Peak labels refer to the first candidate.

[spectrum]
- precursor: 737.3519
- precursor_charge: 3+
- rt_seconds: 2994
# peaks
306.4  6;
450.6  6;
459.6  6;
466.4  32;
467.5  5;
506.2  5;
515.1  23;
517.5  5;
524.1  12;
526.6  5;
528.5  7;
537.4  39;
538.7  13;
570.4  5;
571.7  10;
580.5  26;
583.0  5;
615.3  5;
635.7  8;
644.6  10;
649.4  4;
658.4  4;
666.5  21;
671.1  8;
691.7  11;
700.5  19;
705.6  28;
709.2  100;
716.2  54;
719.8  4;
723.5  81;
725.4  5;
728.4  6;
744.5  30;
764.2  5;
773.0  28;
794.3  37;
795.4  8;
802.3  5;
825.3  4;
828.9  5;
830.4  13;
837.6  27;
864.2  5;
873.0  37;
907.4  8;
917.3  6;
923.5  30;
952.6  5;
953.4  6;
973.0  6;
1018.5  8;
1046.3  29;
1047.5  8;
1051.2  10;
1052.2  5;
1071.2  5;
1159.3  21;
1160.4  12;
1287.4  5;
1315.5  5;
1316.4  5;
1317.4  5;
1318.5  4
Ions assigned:
y3: 466.4
y4: 537.4
y5: 666.5
y6: 723.5
y7: 794.3
y8: 923.5
y9: 1051.2
y10++: 583.0
b3: 528.5
b4: 615.3
b5: 716.2
b6: 830.4
b7: 917.3
b8: 1046.3
b9++: 580.5
b10: 1287.4
b10++: 644.6
b11++: 709.2
b12++: 744.5
b13++: 773.0
b14++: 837.6
b15++: 873.0
b9-H2O++ or b9-NH3++: 571.7
b17++ or a8: 1018.5
y3 iso1: 467.5
y7 iso1: 795.4
b8 iso1: 1047.5
y9 iso1: 1052.2
Interpretation: (+229.16)-ALNSTNSELQEAGEAC(+57.02)MR (very high)
Mods: a TMT 6/10/11-plex tag on the N-terminus and carbamidomethylation on C16
Calculated monoisotopic mass: 2209.0306 Da
Bond coverage: 13 of 17
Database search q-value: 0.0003
Protein: Transformation/transcription domain-associated protein (TRRAP, Q9Y4A5)
Measured neutral mass: 2209.034 Da

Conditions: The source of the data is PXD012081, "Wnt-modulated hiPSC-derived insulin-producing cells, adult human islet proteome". Sampled organism(s): Homo sapiens. Recorded for this sample: run type: fraction series; material: hiPSC-derived pancreatic endocrine cells and adult pancreatic islets (mixed in TMT pool); extract: basic pH reversed-phase peptide fraction. Protease used: trypsin. Setup: Orbitrap Fusion, CID. The fragment scans are low resolution (about ±0.5 m/z).